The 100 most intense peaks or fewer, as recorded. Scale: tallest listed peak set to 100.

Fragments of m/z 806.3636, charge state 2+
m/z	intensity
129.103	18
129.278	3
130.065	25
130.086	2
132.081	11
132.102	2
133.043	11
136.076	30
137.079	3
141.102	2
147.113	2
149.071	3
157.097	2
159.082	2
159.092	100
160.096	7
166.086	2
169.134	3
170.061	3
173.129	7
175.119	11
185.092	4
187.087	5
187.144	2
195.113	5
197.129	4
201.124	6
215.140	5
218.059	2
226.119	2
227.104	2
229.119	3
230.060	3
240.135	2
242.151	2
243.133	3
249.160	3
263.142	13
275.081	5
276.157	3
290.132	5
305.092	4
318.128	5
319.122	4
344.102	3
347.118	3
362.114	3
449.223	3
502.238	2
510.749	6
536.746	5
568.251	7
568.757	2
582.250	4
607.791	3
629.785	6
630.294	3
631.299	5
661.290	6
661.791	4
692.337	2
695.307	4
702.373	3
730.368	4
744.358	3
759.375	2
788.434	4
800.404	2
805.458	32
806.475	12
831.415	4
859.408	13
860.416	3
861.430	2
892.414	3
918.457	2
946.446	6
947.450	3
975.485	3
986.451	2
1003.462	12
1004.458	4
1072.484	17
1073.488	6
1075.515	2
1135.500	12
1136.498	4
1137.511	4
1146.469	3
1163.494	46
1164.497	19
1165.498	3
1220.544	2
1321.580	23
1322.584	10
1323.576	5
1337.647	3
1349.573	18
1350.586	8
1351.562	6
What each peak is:
m/z 132.102: y1 +L
m/z 263.142: y2 +M
m/z 449.223: y3 +W
m/z 1337.647: y11
m/z 275.081: b2 +C[Carbamidomethyl]N
m/z 362.114: b3 +S
m/z 631.299: b5 +IR
m/z 730.368: b6 +V
m/z 859.408: b7 +E
m/z 946.446: b8 +S
m/z 1003.462: b9 +G
m/z 502.238: b9²⁺
m/z 1163.494: b10 +C[Carbamidomethyl]
m/z 582.250: b10²⁺
m/z 1349.573: b11 +W
m/z 344.102: b3-H2O
m/z 1146.469: b10-NH3
m/z 133.043: a1
m/z 702.373: a6
m/z 831.415: a7
m/z 1135.500: a10
m/z 1321.580: a11
m/z 173.129: internal SI-CO
m/z 201.124: internal SI
m/z 218.059: internal GC[Carbamidomethyl]
m/z 229.119: internal VE
m/z 290.132: internal WM-CO
m/z 305.092: internal SGC[Carbamidomethyl]
m/z 318.128: internal WM
m/z 319.122: internal C[Carbamidomethyl]W-CO
m/z 347.118: internal C[Carbamidomethyl]W
m/z 159.092: Imm-W
m/z 160.096: Imm-W iso1
m/z 860.416: b7 iso1
m/z 947.450: b8 iso1
m/z 1004.458: b9 iso1
m/z 1136.498: a10 iso1
m/z 1137.511: a10 iso2
m/z 1164.497: b10 iso1
m/z 1165.498: b10 iso2
m/z 1322.584: a11 iso1
m/z 1350.586: b11 iso1
Rank 1: C[Carbamidomethyl]NSIRVESGC[Carbamidomethyl]WML (0.50); C[Carbamidomethyl]NSIRVESGC[Carbamidomethyl]WMI (0.50)
I/L variants: identical fragment masses.
Measured neutral mass: 1610.713 Da

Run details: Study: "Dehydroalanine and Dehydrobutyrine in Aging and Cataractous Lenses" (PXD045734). Sample origin: Homo sapiens. Sample conditions: material: lens fiber cells; extract: urea-insoluble fraction; lens region: outer nucleus. Enzymatic digestion was performed using trypsin. Peptides were fragmented with HCD and the spectra were recorded on Q Exactive.